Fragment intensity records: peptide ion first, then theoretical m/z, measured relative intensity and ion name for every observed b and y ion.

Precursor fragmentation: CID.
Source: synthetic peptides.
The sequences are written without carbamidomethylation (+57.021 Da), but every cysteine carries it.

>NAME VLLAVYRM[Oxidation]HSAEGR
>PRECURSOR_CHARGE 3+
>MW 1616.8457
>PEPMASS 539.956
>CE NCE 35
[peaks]
213.16 ... 180 b2
232.14 ... 70 y2
326.24 ... 70 b3
361.18 ... 10 y3
397.28 ... 50 b4
402.18 ... 20 y7++
408.26 ... 20 b7++
432.22 ... 70 y4
480.23 ... 50 y8++
481.78 ... 10 b8++
496.35 ... 40 b5
519.25 ... 450 y5
550.31 ... 40 b9++
561.76 ... 290 y9++
593.82 ... 70 b10++
611.29 ... 210 y10++
646.81 ... 749 y11++
656.31 ... 20 y6
659.41 ... 20 b6
693.86 ... 230 b12++
703.35 ... 999 y12++
722.37 ... 50 b13++
759.90 ... 150 y13++
803.35 ... 10 y7

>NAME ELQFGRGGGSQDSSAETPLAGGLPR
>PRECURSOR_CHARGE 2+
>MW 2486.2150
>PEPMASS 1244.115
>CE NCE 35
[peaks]
442.28 ... 10 y4
499.30 ... 30 y5
570.34 ... 50 y6
628.34 ... 10 y13++
731.38 ... 70 b6
739.34 ... 10 b15++
780.47 ... 200 y8
788.40 ... 20 b7
793.39 ... 20 y16++
845.43 ... 30 b8
850.42 ... 20 y18++
854.38 ... 10 b17++
878.93 ... 10 y19++
881.52 ... 400 y9
902.45 ... 40 b9
956.98 ... 30 y20++
959.45 ... 20 b19++
985.49 ... 50 y21++
989.48 ... 40 b10
994.97 ... 30 b20++
1010.56 ... 90 y10
1023.48 ... 40 b21++
1051.99 ... 30 b22++
1059.02 ... 30 y22++
1081.60 ... 70 y11
1108.53 ... 40 b23++
1117.54 ... 80 b11
1123.05 ... 20 y23++
1168.63 ... 90 y12
1179.59 ... 539 y24++
1232.57 ... 919 b12
1255.66 ... 999 y13
1319.60 ... 60 b13
1370.69 ... 70 y14
1406.63 ... 30 b14
1477.67 ... 40 b15
1498.75 ... 20 y15
1585.78 ... 20 y16
1606.71 ... 200 b16
1642.80 ... 40 y17
1699.82 ... 20 y18
1707.76 ... 50 b17
1756.85 ... 120 y19
1988.93 ... 10 b20

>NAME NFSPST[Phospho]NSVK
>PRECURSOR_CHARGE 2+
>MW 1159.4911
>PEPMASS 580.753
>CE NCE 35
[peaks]
246.18 ... 20 y2
262.12 ... 639 b2
333.21 ... 30 y3
349.15 ... 240 b3
406.68 ... 120 y7++
446.20 ... 10 b4
447.26 ... 60 y4
450.20 ... 140 y8++
523.73 ... 130 y9++
533.24 ... 20 b5
628.27 ... 10 y5
714.25 ... 40 b6
715.30 ... 80 y6
812.35 ... 799 y7
828.29 ... 10 b7
899.39 ... 999 y8
915.32 ... 30 b8
1014.39 ... 40 b9

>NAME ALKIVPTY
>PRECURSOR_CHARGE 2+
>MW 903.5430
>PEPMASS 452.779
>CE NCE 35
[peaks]
182.08 ... 190 y1
185.13 ... 80 b2
283.13 ... 30 y2
313.22 ... 30 b3
362.24 ... 60 b7++
380.18 ... 989 y3
417.26 ... 20 y7++
426.31 ... 60 b4
479.25 ... 60 y4
525.38 ... 999 b5
592.33 ... 40 y5
622.43 ... 30 b6
720.43 ... 120 y6
723.48 ... 310 b7

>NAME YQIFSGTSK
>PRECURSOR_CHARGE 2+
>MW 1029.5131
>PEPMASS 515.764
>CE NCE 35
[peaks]
292.13 ... 559 b2
392.21 ... 30 y4
405.21 ... 160 b3
434.23 ... 20 y8++
479.25 ... 80 y5
552.28 ... 20 b4
626.31 ... 400 y6
639.31 ... 20 b5
739.40 ... 999 y7
867.46 ... 20 y8

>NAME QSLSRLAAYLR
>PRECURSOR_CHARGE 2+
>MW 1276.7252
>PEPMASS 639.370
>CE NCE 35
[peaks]
216.10 ... 46 b2
288.20 ... 116 y2
297.17 ... 23 y5++
329.18 ... 70 b3
343.20 ... 46 b6++
353.72 ... 23 y6++
378.72 ... 23 b7++
416.21 ... 23 b4
451.27 ... 279 y3
475.28 ... 163 y8++
495.77 ... 70 b9++
522.30 ... 465 y4
531.82 ... 139 y9++
552.31 ... 116 b10++
572.32 ... 256 b5
575.34 ... 302 y10++
593.34 ... 651 y5
685.40 ... 116 b6
706.42 ... 953 y6
756.44 ... 232 b7
827.47 ... 441 b8
862.53 ... 23 y7
990.54 ... 511 b9
1062.64 ... 23 y9
1103.62 ... 999 b10
1149.67 ... 302 y10

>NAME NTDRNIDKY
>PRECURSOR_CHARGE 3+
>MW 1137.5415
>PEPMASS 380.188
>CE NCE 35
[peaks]
182.08 ... 34 y1
216.10 ... 138 b2
310.18 ... 34 y2
326.67 ... 34 y5++
357.68 ... 103 b6++
404.72 ... 69 y6++
425.20 ... 241 y3
462.23 ... 999 y7++
479.24 ... 172 b8++
512.76 ... 241 y8++

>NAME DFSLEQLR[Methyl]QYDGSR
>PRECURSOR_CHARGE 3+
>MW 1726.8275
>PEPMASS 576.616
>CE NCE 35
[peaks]
175.12 ... 10 y1
217.60 ... 10 y4++
263.10 ... 90 b2
319.17 ... 20 y3
350.13 ... 30 b3
363.16 ... 10 y6++
434.20 ... 60 y4
448.22 ... 90 y7++
463.22 ... 30 b4
502.26 ... 140 b8++
504.76 ... 80 y8++
566.29 ... 50 b9++
568.79 ... 100 y9++
592.26 ... 20 b5
597.26 ... 40 y5
633.32 ... 290 y10++
647.82 ... 60 b10++
689.86 ... 190 y11++
705.34 ... 20 b11++
720.32 ... 20 b6
725.32 ... 120 y6
733.85 ... 999 b12++
833.40 ... 20 b7

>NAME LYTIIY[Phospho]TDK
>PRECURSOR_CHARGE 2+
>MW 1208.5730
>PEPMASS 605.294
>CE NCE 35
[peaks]
262.14 ... 30 y2
277.15 ... 240 b2
360.15 ... 80 y5++
363.19 ... 60 y3
378.20 ... 230 b3
467.22 ... 60 y7++
491.29 ... 100 b4
548.75 ... 50 y8++
719.30 ... 509 y5
832.39 ... 370 y6
847.40 ... 50 b6
933.43 ... 999 y7
948.45 ... 20 b7
1063.47 ... 50 b8
1096.50 ... 20 y8

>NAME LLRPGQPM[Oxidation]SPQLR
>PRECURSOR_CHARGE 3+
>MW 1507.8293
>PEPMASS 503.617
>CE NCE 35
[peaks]
175.12 ... 40 y1
227.18 ... 50 b2
257.16 ... 30 y4++
288.20 ... 30 y2
300.68 ... 20 y5++
333.21 ... 150 b6++
374.19 ... 30 y6++
381.73 ... 60 b7++
383.28 ... 150 b3
416.26 ... 40 y3
422.72 ... 999 y7++
455.25 ... 250 b8++
480.33 ... 20 b4
486.75 ... 150 y8++
498.77 ... 30 b9++
513.31 ... 120 y4
537.35 ... 20 b5
547.29 ... 40 b10++
563.79 ... 170 y10++
600.35 ... 170 y5
611.32 ... 10 b11++
641.84 ... 210 y11++
665.41 ... 500 b6
667.87 ... 50 b12++
698.38 ... 60 y12++
747.38 ... 20 y6
762.46 ... 10 b7
844.43 ... 80 y7

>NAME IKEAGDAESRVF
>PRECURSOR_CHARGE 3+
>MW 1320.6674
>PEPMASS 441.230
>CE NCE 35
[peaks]
166.09 ... 190 y1
242.19 ... 60 b2
254.65 ... 40 y4++
265.15 ... 40 y2
307.66 ... 140 b6++
319.17 ... 70 y5++
343.18 ... 310 b7++
354.69 ... 200 y6++
371.23 ... 20 b3
407.70 ... 689 b8++
412.20 ... 20 y7++
421.26 ... 100 y3
451.22 ... 20 b9++
499.29 ... 30 b5
508.29 ... 999 y4
529.27 ... 110 b10++
540.75 ... 50 y10++
578.80 ... 569 b11++
604.80 ... 170 y11++
614.31 ... 190 b6
637.33 ... 370 y5
685.35 ... 150 b7
708.37 ... 40 y6
814.39 ... 20 b8

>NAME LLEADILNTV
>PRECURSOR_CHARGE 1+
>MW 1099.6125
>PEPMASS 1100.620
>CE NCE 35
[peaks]
356.22 ... 20 b3
427.26 ... 20 b4
542.28 ... 200 b5
559.34 ... 30 y5
655.37 ... 689 b6
674.37 ... 10 y6
745.41 ... 40 y7
768.45 ... 659 b7
874.45 ... 70 y8
882.49 ... 410 b8
983.54 ... 999 b9